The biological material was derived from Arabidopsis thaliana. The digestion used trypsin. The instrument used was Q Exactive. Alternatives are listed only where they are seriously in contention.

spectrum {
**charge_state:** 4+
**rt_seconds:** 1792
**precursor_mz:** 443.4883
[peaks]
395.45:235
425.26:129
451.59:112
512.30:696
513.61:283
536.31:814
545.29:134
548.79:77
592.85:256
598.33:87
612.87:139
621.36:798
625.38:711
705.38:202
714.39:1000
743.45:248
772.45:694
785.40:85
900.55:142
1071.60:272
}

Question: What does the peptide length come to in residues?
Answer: The peptide has 17 residues.

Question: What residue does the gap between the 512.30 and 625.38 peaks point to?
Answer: With a residue mass of 113.08, leucine or isoleucine (L/I) matches the gap of 113.08.

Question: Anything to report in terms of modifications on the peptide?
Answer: Nope.

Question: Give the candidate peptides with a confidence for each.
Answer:
1. GASQGEGLGNKFLSHIR | firm, 99%

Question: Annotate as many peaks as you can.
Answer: 425.26 -> y3+, 512.30 -> y4+, 536.31 -> y9++, 592.85 -> y10++, 621.36 -> y11++, 625.38 -> y5+, 705.38 -> y13-H2O++, 714.39 -> y13++, 772.45 -> y6+, 900.55 -> y7+, 1071.60 -> y9+

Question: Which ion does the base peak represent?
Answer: m/z 714.39 corresponds to y13++, i.e. the last 13 residues (GEGLGNKFLSHIR), charge 2+.

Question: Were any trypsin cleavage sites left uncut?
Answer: After K11; 1 in total.